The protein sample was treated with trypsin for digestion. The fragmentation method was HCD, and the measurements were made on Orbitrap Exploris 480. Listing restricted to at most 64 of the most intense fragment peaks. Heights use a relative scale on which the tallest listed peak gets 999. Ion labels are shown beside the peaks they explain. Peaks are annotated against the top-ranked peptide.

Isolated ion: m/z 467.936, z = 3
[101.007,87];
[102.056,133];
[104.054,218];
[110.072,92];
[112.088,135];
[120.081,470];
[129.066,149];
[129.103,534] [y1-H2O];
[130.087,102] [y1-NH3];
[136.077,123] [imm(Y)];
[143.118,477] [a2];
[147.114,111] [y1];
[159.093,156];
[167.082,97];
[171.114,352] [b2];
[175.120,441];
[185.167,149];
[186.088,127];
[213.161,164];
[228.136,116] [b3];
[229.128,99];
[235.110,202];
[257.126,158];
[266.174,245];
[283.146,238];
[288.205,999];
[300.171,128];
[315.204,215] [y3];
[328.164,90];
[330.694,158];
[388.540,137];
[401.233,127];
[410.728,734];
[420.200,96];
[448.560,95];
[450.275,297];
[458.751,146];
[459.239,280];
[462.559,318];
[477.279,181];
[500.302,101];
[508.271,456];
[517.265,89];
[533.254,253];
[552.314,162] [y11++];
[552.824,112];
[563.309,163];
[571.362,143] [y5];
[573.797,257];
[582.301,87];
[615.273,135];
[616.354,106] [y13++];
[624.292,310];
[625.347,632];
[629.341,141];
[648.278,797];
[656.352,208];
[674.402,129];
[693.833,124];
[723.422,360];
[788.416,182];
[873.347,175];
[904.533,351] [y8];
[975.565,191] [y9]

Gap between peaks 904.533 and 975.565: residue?
Delta = 71.032; match: alanine (A) (residue mass 71.037).

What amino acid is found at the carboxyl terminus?
Residue: lysine (K).

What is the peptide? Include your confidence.
VAGAGAAGYIQKPAK
Reliability: 99%

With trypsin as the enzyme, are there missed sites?
None present.

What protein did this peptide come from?
Response regulator (C3Y92_00250, A0A4P6HH13, Solidesulfovibrio carbinolicus), residues 99 to 113.

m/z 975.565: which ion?
m/z 975.565 = y9; the last 9 residues (AGYIQKPAK), charge 1+.

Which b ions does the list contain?
b2 and b3.